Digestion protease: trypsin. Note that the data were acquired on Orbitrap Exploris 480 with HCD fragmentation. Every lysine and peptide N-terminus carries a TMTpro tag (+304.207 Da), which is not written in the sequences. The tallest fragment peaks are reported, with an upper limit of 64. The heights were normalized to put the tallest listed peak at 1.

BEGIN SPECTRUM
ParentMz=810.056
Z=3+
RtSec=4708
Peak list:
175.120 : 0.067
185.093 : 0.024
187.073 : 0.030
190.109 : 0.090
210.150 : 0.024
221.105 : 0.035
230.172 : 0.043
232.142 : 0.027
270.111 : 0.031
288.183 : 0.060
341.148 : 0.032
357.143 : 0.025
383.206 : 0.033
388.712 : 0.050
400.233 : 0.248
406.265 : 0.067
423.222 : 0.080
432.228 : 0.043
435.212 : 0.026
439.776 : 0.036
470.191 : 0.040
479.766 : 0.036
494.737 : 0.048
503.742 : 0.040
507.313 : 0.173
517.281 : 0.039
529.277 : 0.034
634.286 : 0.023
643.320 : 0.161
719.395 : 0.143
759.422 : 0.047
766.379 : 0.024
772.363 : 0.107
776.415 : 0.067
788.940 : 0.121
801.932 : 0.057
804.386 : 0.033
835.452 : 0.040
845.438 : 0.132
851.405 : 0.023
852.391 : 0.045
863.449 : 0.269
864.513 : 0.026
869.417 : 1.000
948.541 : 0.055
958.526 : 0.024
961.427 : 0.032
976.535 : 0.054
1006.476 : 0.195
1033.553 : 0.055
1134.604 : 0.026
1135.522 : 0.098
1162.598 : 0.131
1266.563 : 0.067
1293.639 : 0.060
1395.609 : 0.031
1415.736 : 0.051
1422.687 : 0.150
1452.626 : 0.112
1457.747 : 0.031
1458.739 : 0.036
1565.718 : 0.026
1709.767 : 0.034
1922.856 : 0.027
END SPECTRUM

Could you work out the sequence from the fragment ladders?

Precursor at m/z 810.056 and 3+, hence neutral mass 2427.146 Da.

y ladder from the C-terminus, baseline water + proton = 19.018:
y1 175.120: +156.102 = R
y2 232.142: +57.022 = G
y4 400.233: +168.091 = perhaps A + P (order unknown)
y5 529.277: +129.044 = E
y6 643.320: +114.043 = N
y7 772.363: +129.043 = E
y8 869.417: +97.054 = P
y9 1006.476: +137.059 = H
y10 1135.522: +129.046 = E
y11 1266.563: +131.041 = M
y12 1395.609: +129.046 = E
y13 1452.626: +57.017 = G
y14 1565.718: +113.092 = L/I
y16 1709.767: +144.049 = perhaps G + S (order unknown)
Delta mass, final y ion to intact peptide (MH+): 718.39 = a gap that this step does not resolve

b series, reading in from the N-terminus, initial value a proton (1.007):
b1 406.265: +405.258 = T with the terminal +304.21
b2 507.313: +101.048 = T
b4 719.395: +212.082 = perhaps D + P (order unknown)
b5 776.415: +57.020 = G
b6 863.449: +87.034 = S
b7 976.535: +113.086 = L/I
b8 1033.553: +57.018 = G
b9 1162.598: +129.045 = E
b10 1293.639: +131.041 = M
b11 1422.687: +129.048 = E

Combined: TT[gap 212.082]GSLGEMEHPENE[gap 168.091]GR. These steps give only the mass of each gap. Each L may be isoleucine.

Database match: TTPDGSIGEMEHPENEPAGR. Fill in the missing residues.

Gap 212.082 -> PD (212.080)
Gap 168.091 -> PA (168.090)
The whole peptide comes to 2427.130 Da, against 2427.146 measured.

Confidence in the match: 99%
Marked peaks:
175.120 → y(1)
232.142 → y(2)
400.233 → y(4)
529.277 → y(5)
643.320 → y(6)
772.363 → y(7)
869.417 → y(8)
435.212 → y(8)++
1006.476 → y(9)
503.742 → y(9)++
1135.522 → y(10)
1266.563 → y(11)
1395.609 → y(12)
1452.626 → y(13)
1565.718 → y(14)
1709.767 → y(16)
961.427 → y(18)++
406.265 → b(1)
507.313 → b(2)
719.395 → b(4)
776.415 → b(5)
863.449 → b(6)
976.535 → b(7)
1033.553 → b(8)
1162.598 → b(9)
1293.639 → b(10)
1422.687 → b(11)
383.206 → y(4)-NH3
851.405 → y(8)-H2O
852.391 → y(8)-NH3
494.737 → y(9)-H2O++
845.438 → b(6)-H2O
958.526 → b(7)-H2O
835.452 → a(6)
948.541 → a(7)
1134.604 → a(9)
804.386 → parent-NH3+++
187.073 → int(GE)
270.111 → int(PDG)
341.148 → int(PEN)
357.143 → int(PDGS)
470.191 → int(PENE)